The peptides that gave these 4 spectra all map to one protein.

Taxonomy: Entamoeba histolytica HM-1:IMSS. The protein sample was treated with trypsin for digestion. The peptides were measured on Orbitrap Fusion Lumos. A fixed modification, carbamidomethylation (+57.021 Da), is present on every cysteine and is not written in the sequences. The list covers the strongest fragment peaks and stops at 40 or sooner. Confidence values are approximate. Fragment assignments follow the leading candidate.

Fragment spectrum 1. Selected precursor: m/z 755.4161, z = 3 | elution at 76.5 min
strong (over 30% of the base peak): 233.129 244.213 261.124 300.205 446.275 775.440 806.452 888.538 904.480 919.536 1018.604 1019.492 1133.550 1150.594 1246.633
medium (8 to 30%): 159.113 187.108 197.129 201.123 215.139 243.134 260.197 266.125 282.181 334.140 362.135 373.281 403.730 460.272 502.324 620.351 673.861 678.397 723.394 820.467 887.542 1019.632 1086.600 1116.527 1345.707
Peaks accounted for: y(2) +LK 260.197; y(3) +L 373.281; y(4) +E 502.324; y(6) +CL 775.440; y(7) +E 904.480; y(9) +ND 1133.550; y(10) +L 1246.633; y(11) +V 1345.707; b(2) +VS 187.108; b(6) 678.397; b(7) +Q 806.452; b(7)^2+ 403.730; b(8) +I 919.536; b(8)^2+ 460.272; b(9) +V 1018.604; y(9)-NH3 1116.527; b(3)-H2O 282.181; a(2) 159.113; int(SL) 201.123; int(LE-CO) 215.139; int(LE) 243.134; int(QH) 266.125
Peptide: VSLLQHQIVLNDECLELLK 99%

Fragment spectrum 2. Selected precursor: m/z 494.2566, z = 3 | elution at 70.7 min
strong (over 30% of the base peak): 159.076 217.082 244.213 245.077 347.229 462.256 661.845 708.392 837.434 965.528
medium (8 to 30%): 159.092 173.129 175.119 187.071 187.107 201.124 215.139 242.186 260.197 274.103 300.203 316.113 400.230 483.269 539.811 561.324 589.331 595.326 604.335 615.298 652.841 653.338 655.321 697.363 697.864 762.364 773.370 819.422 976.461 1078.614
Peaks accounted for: y(2) +IK 260.197; y(3) +S 347.229; y(4) +D 462.256; y(5) +V 561.324; y(6) +F 708.392; y(7) +E 837.434; y(8) +K 965.528; y(8)^2+ 483.269; y(9) +L 1078.614; y(9)^2+ 539.811; y(10)^2+ +E 604.335; y(11)^2+ +D 661.845; y(12)^2+ +A 697.363; b(2) +SA 159.076; b(3) +D 274.103; b(7) 773.370; y(2)-H2O 242.186; y(7)-H2O 819.422; y(10)-H2O^2+ 595.326; y(11)-H2O^2+ 652.841; y(11)-NH3^2+ 653.338; int(SI-CO) 173.129; int(AD) 187.071; int(SI) 201.124; int(DE-CO) 217.082; int(DE) 245.077; int(ADE) 316.113; y(12)^2+ 13C 697.864
Peptide: SADELKEFVDSIK 99%

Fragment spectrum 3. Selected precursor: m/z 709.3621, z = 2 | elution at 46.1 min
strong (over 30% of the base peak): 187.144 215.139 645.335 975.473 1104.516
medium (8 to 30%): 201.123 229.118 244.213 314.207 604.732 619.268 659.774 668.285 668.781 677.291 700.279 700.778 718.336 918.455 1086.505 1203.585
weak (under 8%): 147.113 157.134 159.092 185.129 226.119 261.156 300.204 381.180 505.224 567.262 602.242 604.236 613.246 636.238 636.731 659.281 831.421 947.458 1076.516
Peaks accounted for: y(1) +K 147.113; y(2) +N 261.156; y(4) +DE 505.224; y(5) +N 619.268; y(6) +V 718.336; y(7) +I 831.421; y(8) +S 918.455; y(9) +G 975.473; y(10) +E 1104.516; y(11) +V 1203.585; b(2) +TL 215.139; b(3) +V 314.207; y(5)-NH3 602.242; y(10)-H2O 1086.505; a(2) 187.144; int(SI) 201.123; int(VE) 229.118
Peptide: TLVEGSIVNDENK 99%

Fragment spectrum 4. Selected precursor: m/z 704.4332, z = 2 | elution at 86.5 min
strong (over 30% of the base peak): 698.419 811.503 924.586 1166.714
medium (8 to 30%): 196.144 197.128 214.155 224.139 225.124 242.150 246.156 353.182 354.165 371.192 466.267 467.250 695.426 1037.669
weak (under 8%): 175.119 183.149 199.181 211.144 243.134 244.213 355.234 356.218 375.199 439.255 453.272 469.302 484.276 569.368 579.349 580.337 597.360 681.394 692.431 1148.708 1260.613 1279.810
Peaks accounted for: y(1) +R 175.119; y(2) +A 246.156; y(3) +E 375.199; y(6) +PII 698.419; y(7) +I 811.503; y(8) +L 924.586; y(9) +L 1037.669; y(10) +E 1166.714; b(2) +QL 242.150; b(3) +E 371.192; b(4) +L 484.276; b(5) +L 597.360; y(6)-NH3 681.394; y(10)-H2O 1148.708; b(2)-H2O 224.139; b(2)-NH3 225.124; b(3)-H2O 353.182; b(3)-NH3 354.165; b(4)-H2O 466.267; b(4)-NH3 467.250; b(5)-H2O 579.349; b(5)-NH3 580.337; b(6)-H2O 692.431; a(2) 214.155; a(5) 569.368; p-H2O^2+ 695.426; int(IP-CO) 183.149; int(IP) 211.144; int(LE) 243.134; int(LEL) 356.218; int(PIIE) 453.272; int(LELL) 469.302
Peptide: QLELLIPIIEAR 99%

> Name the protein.
Uncharacterized protein (EHI_131050, C4LXH3).

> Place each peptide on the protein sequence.
TLVEGSIVNDENK (221-233), VSLLQHQIVLNDECLELLK (308-326), QLELLIPIIEAR (419-430), SADELKEFVDSIK (440-452).

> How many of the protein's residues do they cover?
A total of 57 of 452 residues (13%).